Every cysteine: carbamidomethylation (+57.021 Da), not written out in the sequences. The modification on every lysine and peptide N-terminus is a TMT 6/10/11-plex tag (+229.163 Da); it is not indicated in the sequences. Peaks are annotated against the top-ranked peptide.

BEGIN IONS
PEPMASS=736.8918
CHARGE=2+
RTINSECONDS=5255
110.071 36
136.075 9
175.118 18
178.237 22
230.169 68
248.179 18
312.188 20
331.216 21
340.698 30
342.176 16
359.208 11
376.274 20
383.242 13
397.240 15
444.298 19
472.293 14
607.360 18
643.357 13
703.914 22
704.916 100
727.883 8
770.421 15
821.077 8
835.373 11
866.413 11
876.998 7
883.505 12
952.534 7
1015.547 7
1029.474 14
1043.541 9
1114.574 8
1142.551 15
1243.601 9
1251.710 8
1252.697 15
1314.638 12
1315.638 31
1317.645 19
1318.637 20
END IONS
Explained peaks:
175.118 y1
866.413 y7
1029.474 y8
1142.551 y9
331.216 b1
444.298 b2
607.360 b3
770.421 b4
883.505 b5
1043.541 b6
1114.574 b7
342.176 y3-17
1015.547 a6
727.883 precursor-18^2
136.075 Imm-Y
230.169 cleaved tag
Candidates:
* TIYYLCAPSR - 99%
Modifications: only the fixed ones; Intensity explained: 36%; Bonds covered: 8 of 9; Protein's organism: Felis catus; Precursor neutral mass: 1471.769 Da

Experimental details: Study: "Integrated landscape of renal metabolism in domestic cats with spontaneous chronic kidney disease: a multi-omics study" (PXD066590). The sample material stems from Felis catus. Sample conditions: material: kidney cortex. Digestion enzyme: trypsin. The peptides were measured on Orbitrap Fusion Lumos.